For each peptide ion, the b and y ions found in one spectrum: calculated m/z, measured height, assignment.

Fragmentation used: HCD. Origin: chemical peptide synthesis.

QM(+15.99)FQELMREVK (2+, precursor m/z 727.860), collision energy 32
[147.113,100.0] [y1]
[246.181,75.3] [y2]
[276.101,11.6] [b2]
[375.224,8.4] [y3]
[423.170,28.9] [b3]
[531.325,31.2] [y4]
[590.313,14.3] [y9^2+]
[662.365,17.8] [y5]
[775.449,19.1] [y6]
[904.492,26.8] [y7]
[1032.551,26.4] [y8]
[1179.619,53.7] [y9]
[1308.608,8.2] [b10]

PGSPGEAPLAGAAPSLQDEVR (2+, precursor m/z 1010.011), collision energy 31
[155.081,8.2] [b2]
[175.119,8.5] [y1]
[242.114,15.7] [b3]
[274.187,9.5] [y2]
[339.166,3.2] [b4]
[396.188,5.8] [b5]
[403.230,14.5] [y3]
[518.257,4.7] [y4]
[525.230,20.2] [b6]
[596.267,36.8] [b7]
[646.315,5.9] [y5]
[712.381,8.5] [y14^2+]
[747.899,3.7] [y15^2+]
[806.404,7.8] [b9]
[846.432,2.7] [y7]
[877.441,10.4] [b10]
[889.458,29.9] [y18^2+]
[932.974,2.2] [y19^2+]
[934.463,2.8] [b11]
[943.484,49.4] [y8]
[1005.500,5.0] [b12]
[1014.521,24.7] [y9]
[1076.537,8.5] [b13]
[1085.559,9.6] [y10]
[1142.580,45.8] [y11]
[1213.617,26.7] [y12]
[1326.701,9.6] [y13]
[1423.754,100.0] [y14]
[1494.791,17.6] [y15]
[1623.834,3.0] [y16]
[1680.855,2.5] [y17]
[1777.908,2.2] [y18]

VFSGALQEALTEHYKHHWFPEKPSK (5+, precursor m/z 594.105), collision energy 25
[147.113,4.9] [y1]
[247.144,24.6] [b2]
[331.198,5.5] [y3]
[334.176,3.3] [b3]
[462.235,31.5] [b5]
[509.771,9.3] [y8^2+]
[574.295,3.3] [y13^3+]
[575.319,30.4] [b6]
[578.301,10.4] [y9^2+]
[617.309,5.5] [y14^3+]
[646.830,4.9] [y10^2+]
[650.992,14.4] [y15^3+]
[685.388,16.6] [y6]
[688.687,33.1] [y16^3+]
[703.377,12.0] [b7]
[712.353,57.3] [b18^3+]
[712.366,57.3] [y17^3+]
[755.380,100.0] [y18^3+]
[798.066,41.4] [y19^3+]
[832.456,10.7] [y7]
[835.761,21.4] [y20^3+]
[836.741,7.6] [b21^3+]
[878.447,13.1] [y22^3+]
[879.440,9.0] [b22^3+]
[975.984,6.1] [y15^2+]
[1018.536,5.1] [y8]

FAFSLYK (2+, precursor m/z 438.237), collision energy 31
[147.113,17.9] [y1]
[219.113,37.0] [b2]
[310.176,39.4] [y2]
[329.184,2.9] [y5^2+]
[366.181,2.6] [b3]
[423.260,10.8] [y3]
[510.292,29.6] [y4]
[657.361,100.0] [y5]
[728.398,69.2] [y6]

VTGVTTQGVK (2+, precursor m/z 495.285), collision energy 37
[147.113,16.7] [y1]
[201.123,53.9] [b2]
[246.181,4.8] [y2]
[258.145,20.8] [b3]
[303.203,36.3] [y3]
[357.213,1.7] [b4]
[431.261,18.7] [y4]
[532.309,36.0] [y5]
[633.357,93.5] [y6]
[732.425,19.3] [y7]
[744.389,2.3] [b8]
[789.446,100.0] [y8]
[890.494,47.4] [y9]

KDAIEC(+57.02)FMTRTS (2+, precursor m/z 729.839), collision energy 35
[106.050,2.0] [y1]
[207.098,4.1] [y2]
[244.129,58.0] [b2]
[315.166,43.8] [b3]
[363.199,13.5] [y3]
[428.250,16.8] [b4]
[464.246,24.0] [y4]
[557.293,7.6] [b5]
[595.287,28.8] [y5]
[626.794,8.4] [b10^2+]
[677.318,3.5] [b11^2+]
[717.324,3.3] [b6]
[742.355,33.1] [y6]
[864.392,2.9] [b7]
[902.386,72.2] [y7]
[995.432,3.5] [b8]
[1031.428,100.0] [y8]
[1144.513,27.2] [y9]
[1215.550,38.9] [y10]
[1330.577,35.6] [y11]

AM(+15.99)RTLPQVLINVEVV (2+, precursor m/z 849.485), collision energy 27
[118.086,4.7] [y1]
[217.155,16.1] [y2]
[346.197,9.5] [y3]
[375.181,1.3] [b3]
[407.716,4.4] [b7^2+]
[445.266,2.6] [y4]
[457.250,44.2] [b8^2+]
[476.229,2.5] [b4]
[513.792,76.3] [b9^2+]
[559.309,4.5] [y5]
[570.334,58.8] [b10^2+]
[589.313,39.4] [b5]
[627.355,64.2] [b11^2+]
[672.393,3.2] [y6]
[676.890,100.0] [b12^2+]
[686.365,1.3] [b6]
[741.411,47.4] [b13^2+]
[785.477,2.3] [y7]
[790.945,14.3] [b14^2+]
[814.424,11.6] [b7]
[913.492,39.6] [b8]
[1026.576,44.6] [b9]
[1109.656,7.0] [y10]
[1139.661,52.8] [b10]
[1253.703,14.9] [b11]
[1352.772,14.0] [b12]
[1481.814,10.2] [b13]

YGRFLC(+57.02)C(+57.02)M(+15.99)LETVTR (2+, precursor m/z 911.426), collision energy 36
[175.119,100.0] [y1]
[221.092,15.7] [b2]
[276.167,27.0] [y2]
[375.235,20.6] [y3]
[377.193,47.7] [b3]
[476.283,65.9] [y4]
[605.325,30.0] [y5]
[637.346,22.5] [b5]
[718.409,28.2] [y6]
[797.376,11.8] [b6]
[957.407,8.0] [b7]